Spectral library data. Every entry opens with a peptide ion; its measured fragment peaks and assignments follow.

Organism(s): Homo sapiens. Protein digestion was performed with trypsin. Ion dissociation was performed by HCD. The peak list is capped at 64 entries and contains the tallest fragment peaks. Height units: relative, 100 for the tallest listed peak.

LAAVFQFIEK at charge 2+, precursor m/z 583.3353
84.045 : 5 [imm(E-H2O)]
84.082 : 11 [imm(K-NH3)]
86.097 : 100 [imm(L/I)]
87.056 : 3
101.072 : 5 [imm(Q)]
102.055 : 3 [imm(E)]
104.053 : 3
110.072 : 8
115.087 : 3 [int AA-CO]
120.081 : 21 [imm(F)]
129.103 : 10 [y1-H2O]
130.065 : 43
130.086 : 5 [y1-NH3]
136.076 : 9
143.083 : 2 [int AA]
143.118 : 15 [int AV-CO]
147.113 : 10 [y1]
157.134 : 35 [a2]
159.092 : 3
165.102 : 2
169.134 : 4
170.060 : 11
171.113 : 5 [int AV]
173.128 : 5
175.119 : 4
183.113 : 2
183.149 : 6
185.129 : 47 [b2]
185.165 : 7
187.145 : 2
197.129 : 3
201.123 : 7
202.082 : 2
211.144 : 9
212.103 : 2
213.160 : 3
217.136 : 6
233.166 : 3 [int FI-CO]
242.150 : 3 [int AAV]
244.167 : 4
245.132 : 2
256.166 : 22 [b3]
258.146 : 5 [y2-H2O]
261.160 : 3 [int FI]
276.131 : 12
276.161 : 2
326.144 : 3
327.239 : 4
375.203 : 3 [int VFQ]
389.240 : 5 [y3]
423.203 : 9 [int FQF]
470.236 : 2
522.274 : 3 [int VFQF]
536.307 : 11 [y4]
571.323 : 5
593.310 : 4
647.341 : 3 [y5-NH3]
664.361 : 5 [y5]
695.354 : 3
811.436 : 22 [y6]
910.506 : 6 [y7]
952.522 : 3
981.541 : 10 [y8]
1052.580 : 5 [y9]
Conf.: near certain

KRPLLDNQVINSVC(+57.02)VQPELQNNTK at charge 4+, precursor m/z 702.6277
199.108 : 8 [int PE-CO]
200.139 : 9 [int QV-CO]
201.087 : 5
201.123 : 4
202.082 : 6 [int NS]
213.159 : 4 [int VI]
226.119 : 10 [int QP]
227.102 : 11 [int PE]
228.134 : 17 [int QV]
232.112 : 15 [int VC(+57.02)-CO]
242.150 : 16 [int LQ]
243.108 : 4 [int NQ]
246.127 : 6
256.129 : 4
260.106 : 8 [int VC(+57.02)]
285.201 : 5 [b2]
297.157 : 4
327.203 : 8 [int VIN]
388.165 : 5 [int C(+57.02)VQ]
468.243 : 4
472.246 : 13 [y8++]
476.244 : 12 [y4]
483.284 : 4 [b8++]
532.814 : 9 [b9++]
586.296 : 5 [y5-H2O]
587.279 : 6 [y5-NH3]
589.364 : 5 [b10++]
604.306 : 11 [y5]
646.381 : 7 [b11++]
680.891 : 8 [b12-H2O++]
681.388 : 10 [b12-NH3++]
689.894 : 13 [b12++]
717.391 : 19 [y6]
723.457 : 5 [b6]
730.423 : 8 [b13-H2O++]
732.408 : 4
735.355 : 5
739.431 : 14 [b13++]
761.352 : 10
773.939 : 10
803.453 : 6
819.449 : 9 [b14++]
843.923 : 5
846.438 : 11 [y7]
847.454 : 5
848.455 : 11
849.462 : 16
860.424 : 7
875.919 : 10
925.479 : 5 [y8-H2O]
926.457 : 12 [y8-NH3]
932.457 : 5
943.485 : 100 [y8]
947.517 : 5
948.518 : 9 [b8-NH3]
965.555 : 5 [b8]
1007.491 : 8
1031.568 : 4
1054.518 : 12 [y9-NH3]
1061.598 : 7
1064.624 : 6 [b9]
1077.620 : 6
1078.529 : 14
1177.662 : 6
Conf.: near certain

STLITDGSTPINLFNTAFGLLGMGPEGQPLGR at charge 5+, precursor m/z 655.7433
227.103 : 12 [int PE]
227.176 : 22 [int LI]
228.134 : 7 [int IN]
232.141 : 13 [y2]
242.150 : 4
284.124 : 15 [int GPE]
284.161 : 39 [b3-H2O]
284.197 : 4 [int GLL]
301.150 : 2
302.172 : 22 [b3]
303.003 : 6
312.192 : 5 [int TPI]
318.130 : 7
318.182 : 5 [int FGL]
325.188 : 11 [int PIN]
345.225 : 7 [y3]
358.172 : 3
387.260 : 2 [a4]
390.199 : 3
412.182 : 5 [int PEGQ]
415.254 : 10 [b4]
427.231 : 7 [y8++]
438.271 : 6 [int PINL]
442.278 : 100 [y4]
455.739 : 3 [y9++]
469.202 : 6
491.244 : 5
516.304 : 5 [b5]
556.318 : 2
570.334 : 6 [y5]
585.337 : 6 [int PINLF]
604.333 : 9
610.327 : 5 [y6-NH3]
626.315 : 3
627.358 : 35 [y6]
652.322 : 3
669.395 : 3
688.352 : 5 [b7]
699.384 : 5 [int PINLFN]
703.397 : 10
738.386 : 5 [y7-H2O]
739.379 : 7 [y7-NH3]
756.401 : 14 [y7]
757.388 : 8
758.379 : 4
782.412 : 6
800.428 : 6 [y16++]
838.357 : 5
840.393 : 6
853.452 : 31 [y8]
855.440 : 2
858.414 : 7 [b9-H2O]
871.475 : 5
876.421 : 3
887.506 : 7
910.473 : 38 [y9]
972.588 : 11
973.575 : 5
1041.518 : 8 [y10]
1042.504 : 2
1076.550 : 3
1085.669 : 5
1098.536 : 23 [y11]
1211.615 : 5 [y12]
Conf.: near certain

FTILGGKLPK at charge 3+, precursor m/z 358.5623
84.045 : 3
84.081 : 10 [imm(K-NH3)]
86.097 : 71 [imm(L/I)]
93.071 : 1
101.071 : 4
102.055 : 1
103.055 : 4
104.053 : 1
120.081 : 100 [imm(F)]
129.102 : 13 [y1-H2O]
130.087 : 4 [y1-NH3]
142.123 : 1
143.118 : 2 [int LG-CO]
147.113 : 9 [y1]
159.092 : 1
169.134 : 2
171.113 : 1 [int LG]
175.119 : 4
176.107 : 14
183.149 : 1 [int LP-CO]
186.092 : 2
186.123 : 2 [int GK]
187.144 : 42 [int TI-CO]
197.128 : 4 [int TI-H2O]
199.180 : 13 [int IL-CO]
201.123 : 3
211.143 : 1 [int LP]
215.139 : 10 [int TI]
221.129 : 8 [a2]
226.155 : 3 [y2-H2O]
227.176 : 3 [int IL]
229.118 : 3
231.113 : 2 [b2-H2O]
243.145 : 4 [int GGK]
244.166 : 13 [y2]
249.123 : 3 [b2]
260.197 : 3
338.219 : 4
342.204 : 2
344.197 : 1 [b3-H2O]
356.229 : 13 [int LGGK]
373.282 : 1
441.318 : 1
451.303 : 4
469.314 : 10
488.309 : 3
489.311 : 3
542.366 : 2 [y5]
599.388 : 15 [y6]
602.396 : 4
712.472 : 13 [y7]
Conf.: near certain